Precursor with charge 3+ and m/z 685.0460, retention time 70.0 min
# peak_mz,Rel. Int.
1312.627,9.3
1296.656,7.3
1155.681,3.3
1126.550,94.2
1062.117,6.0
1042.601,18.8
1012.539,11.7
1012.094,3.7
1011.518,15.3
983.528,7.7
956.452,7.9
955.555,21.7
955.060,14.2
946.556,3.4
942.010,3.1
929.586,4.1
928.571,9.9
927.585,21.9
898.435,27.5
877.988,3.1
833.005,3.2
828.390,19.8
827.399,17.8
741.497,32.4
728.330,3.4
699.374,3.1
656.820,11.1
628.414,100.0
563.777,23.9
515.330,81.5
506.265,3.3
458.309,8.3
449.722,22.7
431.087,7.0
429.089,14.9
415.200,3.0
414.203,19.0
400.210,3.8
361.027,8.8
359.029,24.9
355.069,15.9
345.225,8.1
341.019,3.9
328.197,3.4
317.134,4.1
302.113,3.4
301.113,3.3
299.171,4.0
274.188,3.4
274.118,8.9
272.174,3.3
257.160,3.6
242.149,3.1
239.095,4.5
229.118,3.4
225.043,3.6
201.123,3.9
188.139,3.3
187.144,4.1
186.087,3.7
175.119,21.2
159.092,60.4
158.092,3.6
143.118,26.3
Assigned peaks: y1 +R 175.119 | y2 +V 274.188 | y3 +A 345.225 | y4 +L 458.309 | y5 +G 515.330 | y6 +L 628.414 | y7 +L 741.497 | y8 +W 927.585 | y9 +D 1042.601 | y10 +I 1155.681 | y15²⁺ 877.988 | y16²⁺ +Q 942.010 | b2 +(+57.02)-IQ 299.171 | b3 +D 414.203 | b6 +RQE 827.399 | b7 +A 898.435 | b7²⁺ 449.722 | b8 +I 1011.518 | b8²⁺ 506.265 | b9 +D 1126.550 | b9²⁺ 563.777 | b10 +W 1312.627 | b10²⁺ 656.820 | y1-NH3 158.092 | y2-NH3 257.160 | y3-NH3 328.197 | a1 143.118 | a8 983.528 | internal ID-CO 201.123 | internal ID 229.118 | internal GLA 242.149 | internal DW-CO 274.118 | internal DW 302.113 | internal IDW 415.200 | imm W 159.092
Best match: (+57.02)-IQDRQEAIDWLLGLAVR 85%
PTMs: carbamidomethylation on the N-terminus | Calculated monoisotopic mass: 2052.1116 Da | Share of listed intensity explained: 75% | Bonds covered: 14 of 16 | Protein: RNA transcription, translation and transport factor protein (RTRAF, Q9Y224) | Stretches of unproven order: R4-E6

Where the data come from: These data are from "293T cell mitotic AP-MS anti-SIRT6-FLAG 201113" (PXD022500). Sample origin: Homo sapiens. Digestion protease: trypsin. The spectra come from Q Exactive HF, and fragmentation was by HCD.